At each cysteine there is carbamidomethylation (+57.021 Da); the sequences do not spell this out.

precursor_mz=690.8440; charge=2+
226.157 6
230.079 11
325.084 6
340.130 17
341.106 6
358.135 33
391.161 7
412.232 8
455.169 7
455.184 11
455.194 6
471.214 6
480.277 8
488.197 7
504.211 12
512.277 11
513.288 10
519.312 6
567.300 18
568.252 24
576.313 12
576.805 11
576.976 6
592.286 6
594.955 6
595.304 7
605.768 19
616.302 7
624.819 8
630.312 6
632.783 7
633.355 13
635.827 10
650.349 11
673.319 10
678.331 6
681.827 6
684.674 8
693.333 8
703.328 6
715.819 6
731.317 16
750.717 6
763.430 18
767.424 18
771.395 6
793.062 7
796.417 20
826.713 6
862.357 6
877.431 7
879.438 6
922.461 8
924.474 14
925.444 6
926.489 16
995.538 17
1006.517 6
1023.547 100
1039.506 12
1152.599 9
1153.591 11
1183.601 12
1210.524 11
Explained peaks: 230.079 is b2, 340.130 is b3-H2O, 341.106 is b3-NH3, 358.135 is b3, 391.161 is internal NEF, 455.184 is b4, 512.277 is y8^2, 567.300 is y9-H2O^2, 576.313 is y9^2, 624.819 is y10-H2O^2, 650.349 is y5, 681.827 is p-H2O^2, 763.430 is y6, 926.489 is y7, 1006.517 is y8-NH3, 1023.547 is y8
Assignment: NDQPYINEFLK
Reliability: 99%
Modified residues: none; Chemical formula: C63H93N15O20; Calculated mass: 1379.6721 Da; Error: +1.0 ppm; Share of listed intensity explained: 40%; Observed mass: 1379.673 Da

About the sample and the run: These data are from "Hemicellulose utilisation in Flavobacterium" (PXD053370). Organism(s): Flavobacterium sp. F52. The sample: strain: DSM2064 (UW101); material: whole cells; medium: minimal A medium with xyloglucan. Protease used: trypsin. What were the spectra measured on? Orbitrap Fusion.